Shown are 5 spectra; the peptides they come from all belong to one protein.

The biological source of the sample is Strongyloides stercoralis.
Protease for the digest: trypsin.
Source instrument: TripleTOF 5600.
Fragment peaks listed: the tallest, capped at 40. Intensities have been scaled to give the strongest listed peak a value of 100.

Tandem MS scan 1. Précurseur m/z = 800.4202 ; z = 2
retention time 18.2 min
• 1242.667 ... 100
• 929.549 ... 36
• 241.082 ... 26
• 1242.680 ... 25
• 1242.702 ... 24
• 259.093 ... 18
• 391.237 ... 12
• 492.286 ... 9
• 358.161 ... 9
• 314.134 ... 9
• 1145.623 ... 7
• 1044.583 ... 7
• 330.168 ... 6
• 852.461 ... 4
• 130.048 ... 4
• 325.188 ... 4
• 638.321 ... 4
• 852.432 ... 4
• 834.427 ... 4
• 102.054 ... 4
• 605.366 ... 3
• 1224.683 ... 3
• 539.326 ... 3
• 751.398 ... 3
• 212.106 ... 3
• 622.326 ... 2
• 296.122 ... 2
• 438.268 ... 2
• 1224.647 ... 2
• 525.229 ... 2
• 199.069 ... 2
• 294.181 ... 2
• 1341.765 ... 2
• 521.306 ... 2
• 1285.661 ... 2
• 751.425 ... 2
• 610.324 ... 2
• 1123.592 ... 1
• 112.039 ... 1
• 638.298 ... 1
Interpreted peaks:
y2	294.181
y3	391.237
y4	492.286
y5	605.366
y8	929.549
y9	1044.583
y10	1145.623
y11	1242.667
y12	1341.765
b1	130.048
b2	259.093
b3	358.161
y11-18	1224.647
b2-18	241.082
a1	102.054
a3	330.168
internal PTD-18	296.122
internal PTD	314.134
internal PNL	325.188
internal PTDPN	525.229
Proposed sequence: [+42.0106]-SEVPTDPNLLTPFK
Match probability: 0.99
Alternatives: none

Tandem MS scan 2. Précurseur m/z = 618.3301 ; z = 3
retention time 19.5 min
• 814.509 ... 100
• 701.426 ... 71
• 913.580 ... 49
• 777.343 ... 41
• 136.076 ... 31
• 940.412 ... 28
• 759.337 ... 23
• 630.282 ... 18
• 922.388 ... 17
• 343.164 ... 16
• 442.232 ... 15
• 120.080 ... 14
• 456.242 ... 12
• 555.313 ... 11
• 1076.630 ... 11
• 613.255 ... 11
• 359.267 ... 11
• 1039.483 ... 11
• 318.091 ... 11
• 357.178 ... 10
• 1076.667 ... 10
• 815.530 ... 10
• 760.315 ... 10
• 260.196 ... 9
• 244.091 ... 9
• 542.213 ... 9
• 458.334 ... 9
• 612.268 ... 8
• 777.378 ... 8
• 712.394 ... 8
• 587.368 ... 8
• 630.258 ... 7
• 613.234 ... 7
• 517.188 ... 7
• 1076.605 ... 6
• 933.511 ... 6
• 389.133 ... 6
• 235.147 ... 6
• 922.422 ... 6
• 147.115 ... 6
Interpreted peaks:
y1	147.115
y2	260.196
y3	359.267
y4	458.334
y5	587.368
y6	701.426
y7	814.509
y8	913.580
y9	1076.630
b6	630.282
b7	777.343
b8	940.412
b9	1039.483
b5-17	542.213
b6-18	612.268
b6-17	613.255
b7-18	759.337
b7-17	760.315
b8-18	922.388
internal NEV	343.164
internal INE	357.178
internal SDDA	389.133
internal NEVV	442.232
Imm-F	120.080
Imm-Y	136.076
Proposed sequence: QISDDAFYVINEVVIK
Match probability: 0.99
Alternatives: none

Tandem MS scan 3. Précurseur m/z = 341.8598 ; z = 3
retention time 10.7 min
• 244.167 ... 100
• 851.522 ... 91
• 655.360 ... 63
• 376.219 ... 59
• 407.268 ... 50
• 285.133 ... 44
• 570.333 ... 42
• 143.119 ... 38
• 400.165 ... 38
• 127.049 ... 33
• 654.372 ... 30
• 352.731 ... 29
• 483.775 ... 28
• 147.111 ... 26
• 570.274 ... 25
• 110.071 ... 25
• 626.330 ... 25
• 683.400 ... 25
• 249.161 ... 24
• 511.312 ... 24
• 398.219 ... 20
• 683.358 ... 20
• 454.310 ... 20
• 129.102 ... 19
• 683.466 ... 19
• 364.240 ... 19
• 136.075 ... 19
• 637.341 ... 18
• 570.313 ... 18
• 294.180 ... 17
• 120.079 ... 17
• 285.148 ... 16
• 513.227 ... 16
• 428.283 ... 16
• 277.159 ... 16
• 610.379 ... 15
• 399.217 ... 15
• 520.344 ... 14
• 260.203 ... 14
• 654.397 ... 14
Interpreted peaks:
y1	147.111
y2	244.167
y4	454.310
y6^2	352.731
y7	851.522
y8^2	483.775
b5	570.274
b6	683.358
y1-18	129.102
a6	655.360
internal HLL	364.240
internal DFH	400.165
Imm-H	110.071
Imm-F	120.079
Proposed sequence: GDFHLLPPK
Match probability: 0.99
Alternatives: none

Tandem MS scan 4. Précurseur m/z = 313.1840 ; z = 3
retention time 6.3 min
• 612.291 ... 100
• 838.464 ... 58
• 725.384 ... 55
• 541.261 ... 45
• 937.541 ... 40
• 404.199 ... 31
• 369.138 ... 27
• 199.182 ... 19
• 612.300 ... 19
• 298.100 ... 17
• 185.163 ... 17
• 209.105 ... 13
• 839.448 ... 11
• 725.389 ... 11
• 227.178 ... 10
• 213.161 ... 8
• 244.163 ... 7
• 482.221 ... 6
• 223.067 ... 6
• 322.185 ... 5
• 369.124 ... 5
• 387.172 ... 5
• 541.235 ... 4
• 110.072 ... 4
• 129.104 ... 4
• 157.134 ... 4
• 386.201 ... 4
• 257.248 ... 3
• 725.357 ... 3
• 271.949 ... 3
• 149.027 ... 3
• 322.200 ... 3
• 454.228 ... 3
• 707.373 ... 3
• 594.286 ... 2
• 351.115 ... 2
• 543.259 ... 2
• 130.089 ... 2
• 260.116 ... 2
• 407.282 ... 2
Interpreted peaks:
y2	244.163
y3	404.199
y4	541.261
y5	612.291
y6	725.384
y7	838.464
b2	213.161
y1-18	129.104
y3-17	387.172
a2	185.163
internal LI-28	199.182
internal AH	209.105
internal LI	227.178
internal HC[+57.0215]	298.100
internal AHC[+57.0215]	369.138
internal IAHC[+57.0215]	482.221
Imm-H	110.072
Proposed sequence: VLIAHC[+57.0215]PK
Match probability: 0.99
Alternatives: none

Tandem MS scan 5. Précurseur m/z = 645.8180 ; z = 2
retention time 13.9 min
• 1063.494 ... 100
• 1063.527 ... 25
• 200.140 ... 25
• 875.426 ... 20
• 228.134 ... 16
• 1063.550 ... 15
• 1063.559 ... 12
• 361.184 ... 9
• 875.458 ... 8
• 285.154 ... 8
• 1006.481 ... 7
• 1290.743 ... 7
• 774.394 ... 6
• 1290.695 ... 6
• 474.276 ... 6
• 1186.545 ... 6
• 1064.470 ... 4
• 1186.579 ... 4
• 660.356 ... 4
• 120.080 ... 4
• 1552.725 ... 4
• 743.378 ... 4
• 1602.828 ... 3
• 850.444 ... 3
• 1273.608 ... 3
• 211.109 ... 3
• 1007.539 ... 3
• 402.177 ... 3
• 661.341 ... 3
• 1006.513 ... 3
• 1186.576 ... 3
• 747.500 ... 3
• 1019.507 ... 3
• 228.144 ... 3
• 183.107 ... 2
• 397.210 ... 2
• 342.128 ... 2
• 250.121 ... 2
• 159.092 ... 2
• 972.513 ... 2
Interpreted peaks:
y3	361.184
y4	474.276
y5	660.356
y6	774.394
y7	875.426
y8	1006.481
y9	1063.494
b2	228.134
b3	285.154
b2-17	211.109
a2	200.140
internal TNW	402.177
Imm-W	159.092
Proposed sequence: NIGMTNWLGER
Match probability: 0.99
Alternatives: none

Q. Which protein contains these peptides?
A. Phosphoenolpyruvate carboxykinase [GTP] (A0A0K0EJZ6).

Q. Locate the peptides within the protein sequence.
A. SEVPTDPNLLTPFK (2-15), QISDDAFYVINEVVIK (26-41), GDFHLLPPK (51-59), VLIAHCPK (251-258), NIGMTNWLGER (415-425).

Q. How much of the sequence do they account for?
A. 58 of 657 residues (9%).